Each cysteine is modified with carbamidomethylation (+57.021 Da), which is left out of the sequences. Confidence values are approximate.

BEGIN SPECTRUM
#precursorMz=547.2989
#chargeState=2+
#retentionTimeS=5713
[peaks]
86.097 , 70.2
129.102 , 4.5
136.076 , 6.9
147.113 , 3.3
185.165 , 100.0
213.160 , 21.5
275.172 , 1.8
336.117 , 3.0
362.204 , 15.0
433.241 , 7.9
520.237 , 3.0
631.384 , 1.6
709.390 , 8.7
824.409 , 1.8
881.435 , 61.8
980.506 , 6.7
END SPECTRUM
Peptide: LVGDYLASQK (near certain, 99%)
Theoretical neutral mass: 1092.5815 Da
Precursor mass error: +1.6 ppm
Explained intensity: 99%
Bonds covered: 8 of 9
Protein: Ribose ABC transporter, periplasmic ribose-binding subunit (rbsB, Q88K38)
Observed mass: 1092.583 Da
Order not shown by the fragments: Y5-L6
Peak labels: {"147.113": "y1+", "275.172": "y2+", "362.204": "y3+", "433.241": "y4+", "709.390": "y6+", "824.409": "y7+", "881.435": "y8+", "980.506": "y9+", "213.160": "b2+", "129.102": "y1-H2O+", "185.165": "a2+", "336.117": "internal-GDY", "86.097": "L/I immonium", "136.076": "Y immonium"}

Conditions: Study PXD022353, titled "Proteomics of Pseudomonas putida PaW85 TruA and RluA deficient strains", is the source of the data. Sample from Pseudomonas putida KT2440. Sample details: strain: PaW85 (KT2440 isogenic); material: whole cells; genotype: truA deletion; medium: M9 glucose + casamino acids; time: mid-log phase. The enzyme used for digestion was trypsin. Acquisition was done on LTQ Orbitrap XL.